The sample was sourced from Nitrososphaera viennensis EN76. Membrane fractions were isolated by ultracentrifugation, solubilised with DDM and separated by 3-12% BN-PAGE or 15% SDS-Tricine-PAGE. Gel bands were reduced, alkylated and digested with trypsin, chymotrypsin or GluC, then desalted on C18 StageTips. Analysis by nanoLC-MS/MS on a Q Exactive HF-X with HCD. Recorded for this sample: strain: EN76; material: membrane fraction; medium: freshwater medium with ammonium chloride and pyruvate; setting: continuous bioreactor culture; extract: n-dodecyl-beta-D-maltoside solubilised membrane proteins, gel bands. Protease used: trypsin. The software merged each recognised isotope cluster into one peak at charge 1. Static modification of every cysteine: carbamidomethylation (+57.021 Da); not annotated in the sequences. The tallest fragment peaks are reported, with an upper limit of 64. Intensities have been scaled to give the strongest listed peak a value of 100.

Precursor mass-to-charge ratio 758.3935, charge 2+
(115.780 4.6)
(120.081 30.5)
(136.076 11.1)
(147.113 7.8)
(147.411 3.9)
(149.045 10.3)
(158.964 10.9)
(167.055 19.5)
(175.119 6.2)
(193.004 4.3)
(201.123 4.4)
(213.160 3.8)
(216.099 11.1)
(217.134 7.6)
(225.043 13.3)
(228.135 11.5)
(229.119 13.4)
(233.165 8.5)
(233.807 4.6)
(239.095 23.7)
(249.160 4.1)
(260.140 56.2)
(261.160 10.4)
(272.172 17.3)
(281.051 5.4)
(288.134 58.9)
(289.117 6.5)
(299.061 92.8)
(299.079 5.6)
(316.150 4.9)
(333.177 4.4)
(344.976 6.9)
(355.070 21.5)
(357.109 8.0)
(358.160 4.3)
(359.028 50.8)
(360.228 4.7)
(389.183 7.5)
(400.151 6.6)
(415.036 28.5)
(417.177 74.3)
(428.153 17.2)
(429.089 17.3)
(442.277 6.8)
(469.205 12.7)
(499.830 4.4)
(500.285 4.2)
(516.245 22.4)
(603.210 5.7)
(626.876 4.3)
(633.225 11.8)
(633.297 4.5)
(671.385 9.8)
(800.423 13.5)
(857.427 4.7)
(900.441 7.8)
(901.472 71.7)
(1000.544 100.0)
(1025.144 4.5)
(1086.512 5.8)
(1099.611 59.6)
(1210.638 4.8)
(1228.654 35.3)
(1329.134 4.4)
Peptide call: (+26)-NFEVVTETQGLPR (confidence 0.80) or anything else (confidence 0.20)
Measured neutral mass: 1514.772 Da
Peak assignments: 1000.544 is y_9+, 417.177 is b_3+, 901.472 is y_8+, 1099.611 is y_10+, 288.134 is b_2+, 260.140 is a_2+, 1228.654 is y_11+, 120.081 is imm. F, 516.245 is b_4+, 272.172 is y_2+, 800.423 is y_7+, 229.119 is int EV, 671.385 is y_6+, 389.183 is a_3+, 442.277 is y_4+, 400.151 is b_3-NH3+, 175.119 is y_1+, 1210.638 is y_11-H2O+, 201.123 is int VT